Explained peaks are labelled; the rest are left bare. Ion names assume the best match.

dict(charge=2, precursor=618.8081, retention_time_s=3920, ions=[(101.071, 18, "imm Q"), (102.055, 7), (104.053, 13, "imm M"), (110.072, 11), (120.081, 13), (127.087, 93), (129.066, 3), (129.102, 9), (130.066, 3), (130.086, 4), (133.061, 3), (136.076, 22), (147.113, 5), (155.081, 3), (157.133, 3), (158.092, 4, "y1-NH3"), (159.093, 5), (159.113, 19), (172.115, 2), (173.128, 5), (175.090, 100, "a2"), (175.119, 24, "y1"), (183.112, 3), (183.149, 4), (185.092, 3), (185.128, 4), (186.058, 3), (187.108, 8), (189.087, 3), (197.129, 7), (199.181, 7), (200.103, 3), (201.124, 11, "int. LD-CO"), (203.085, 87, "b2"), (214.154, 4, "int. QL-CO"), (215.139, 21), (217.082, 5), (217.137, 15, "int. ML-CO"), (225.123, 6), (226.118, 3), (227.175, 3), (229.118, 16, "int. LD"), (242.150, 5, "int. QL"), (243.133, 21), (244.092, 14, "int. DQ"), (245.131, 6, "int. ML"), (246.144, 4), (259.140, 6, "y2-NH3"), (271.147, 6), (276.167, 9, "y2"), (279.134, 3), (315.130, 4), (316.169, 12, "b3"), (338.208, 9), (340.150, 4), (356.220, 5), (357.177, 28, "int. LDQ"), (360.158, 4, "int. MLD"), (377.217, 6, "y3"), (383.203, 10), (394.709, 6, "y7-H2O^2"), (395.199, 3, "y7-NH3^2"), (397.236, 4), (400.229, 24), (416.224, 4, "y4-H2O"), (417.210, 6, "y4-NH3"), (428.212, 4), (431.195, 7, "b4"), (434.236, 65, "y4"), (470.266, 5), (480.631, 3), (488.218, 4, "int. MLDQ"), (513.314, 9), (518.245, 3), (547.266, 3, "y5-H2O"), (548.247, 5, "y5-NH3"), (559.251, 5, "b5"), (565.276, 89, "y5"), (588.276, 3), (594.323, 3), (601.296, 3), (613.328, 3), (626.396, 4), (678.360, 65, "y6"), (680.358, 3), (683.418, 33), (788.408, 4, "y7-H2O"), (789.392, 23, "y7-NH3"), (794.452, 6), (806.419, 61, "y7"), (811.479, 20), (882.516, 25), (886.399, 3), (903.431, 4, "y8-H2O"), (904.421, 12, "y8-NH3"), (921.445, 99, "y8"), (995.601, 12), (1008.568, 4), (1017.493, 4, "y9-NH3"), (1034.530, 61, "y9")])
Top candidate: AMLDQLMGTTR (0.99)
Modified residues: none
Formula: C50H89N15O17S2
Theoretical neutral mass: 1235.6002 Da
Bond coverage: 9 of 10
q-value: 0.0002
Species: Drosophila melanogaster
Neutral mass: 1235.602 Da
Order not fixed by the main ion series: A1-M2

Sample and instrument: The sample was sourced from Drosophila melanogaster. Digestion of the proteins employed trypsin. Acquisition: HCD on Q Exactive.